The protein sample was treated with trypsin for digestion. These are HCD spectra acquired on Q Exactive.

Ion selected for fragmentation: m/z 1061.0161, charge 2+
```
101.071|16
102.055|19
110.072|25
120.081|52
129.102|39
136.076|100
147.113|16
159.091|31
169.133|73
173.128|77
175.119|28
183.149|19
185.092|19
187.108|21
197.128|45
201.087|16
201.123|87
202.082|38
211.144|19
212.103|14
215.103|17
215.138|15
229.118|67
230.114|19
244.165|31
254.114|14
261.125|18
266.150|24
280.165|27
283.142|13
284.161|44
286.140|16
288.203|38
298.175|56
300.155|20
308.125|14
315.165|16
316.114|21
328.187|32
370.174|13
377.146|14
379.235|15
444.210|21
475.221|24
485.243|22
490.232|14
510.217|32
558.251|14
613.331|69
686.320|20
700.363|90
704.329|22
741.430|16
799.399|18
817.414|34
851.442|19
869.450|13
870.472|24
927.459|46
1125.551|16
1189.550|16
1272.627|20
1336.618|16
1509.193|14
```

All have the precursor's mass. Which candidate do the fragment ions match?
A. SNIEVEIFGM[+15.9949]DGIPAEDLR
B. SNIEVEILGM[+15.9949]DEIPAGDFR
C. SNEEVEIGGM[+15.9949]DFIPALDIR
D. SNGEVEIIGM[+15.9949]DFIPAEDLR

Choose A, SNIEVEIFGM[+15.9949]DGIPAEDLR. The b and y ions that match come to 9 for A, 5 for B, 3 for C and 4 for D.

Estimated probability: 99%
Fragment assignments:
imm E: 102.055
imm F: 120.081
y1: 175.119
b2: 202.082
y2: 288.203
b3: 315.165
b4: 444.210
y10-NH3^2: 558.251
y6: 700.363
y8: 870.472
y11-CH4SO: 1125.551
y11: 1189.550
y12-CH4SO: 1272.627
y12: 1336.618